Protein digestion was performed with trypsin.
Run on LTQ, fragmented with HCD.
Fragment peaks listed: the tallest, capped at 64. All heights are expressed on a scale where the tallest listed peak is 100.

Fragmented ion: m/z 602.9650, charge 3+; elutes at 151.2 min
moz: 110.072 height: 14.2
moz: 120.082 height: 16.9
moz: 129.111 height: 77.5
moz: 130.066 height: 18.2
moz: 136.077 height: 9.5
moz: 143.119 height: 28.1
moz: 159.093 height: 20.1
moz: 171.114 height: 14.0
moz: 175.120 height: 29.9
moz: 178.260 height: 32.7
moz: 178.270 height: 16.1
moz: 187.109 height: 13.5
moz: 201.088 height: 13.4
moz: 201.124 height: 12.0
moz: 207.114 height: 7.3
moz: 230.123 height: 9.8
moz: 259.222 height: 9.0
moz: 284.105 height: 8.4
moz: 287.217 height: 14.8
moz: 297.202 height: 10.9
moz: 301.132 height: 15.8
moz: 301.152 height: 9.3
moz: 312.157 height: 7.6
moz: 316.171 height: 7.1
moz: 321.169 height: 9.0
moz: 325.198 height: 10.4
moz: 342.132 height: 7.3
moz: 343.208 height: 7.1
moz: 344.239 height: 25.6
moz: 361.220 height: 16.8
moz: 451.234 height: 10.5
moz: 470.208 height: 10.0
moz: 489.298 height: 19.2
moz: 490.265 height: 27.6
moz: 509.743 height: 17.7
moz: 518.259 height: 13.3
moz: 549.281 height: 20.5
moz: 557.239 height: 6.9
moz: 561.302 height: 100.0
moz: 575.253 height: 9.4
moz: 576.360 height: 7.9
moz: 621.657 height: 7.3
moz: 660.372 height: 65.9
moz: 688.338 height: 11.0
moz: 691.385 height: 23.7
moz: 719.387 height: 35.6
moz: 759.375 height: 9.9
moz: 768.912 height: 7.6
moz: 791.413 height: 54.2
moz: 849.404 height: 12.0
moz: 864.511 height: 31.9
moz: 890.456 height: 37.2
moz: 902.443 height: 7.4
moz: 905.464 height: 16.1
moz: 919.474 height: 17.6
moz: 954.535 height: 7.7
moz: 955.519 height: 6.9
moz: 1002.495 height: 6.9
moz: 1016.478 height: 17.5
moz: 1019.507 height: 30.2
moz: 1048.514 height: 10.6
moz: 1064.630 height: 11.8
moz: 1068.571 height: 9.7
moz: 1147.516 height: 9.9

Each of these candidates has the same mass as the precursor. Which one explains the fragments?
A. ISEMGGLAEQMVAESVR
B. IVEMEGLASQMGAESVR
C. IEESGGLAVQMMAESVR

Best fit: A
Matches among the b and y ions: 14 for A, 4 for B and 4 for C.

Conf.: 0.99
Assigned peaks: 175.12 = y1, 201.12 = b2, 312.16 = b3-H2O, 343.21 = y3-H2O, 361.22 = y3, 451.23 = y8-H2O++, 490.27 = y4, 557.24 = b6-H2O, 561.30 = y5, 575.25 = b6, 660.37 = y6, 688.34 = b7, 759.38 = b8, 791.41 = y7, 902.44 = y8-NH3, 919.47 = y8, 1016.48 = b10, 1048.51 = y9, 1147.52 = b11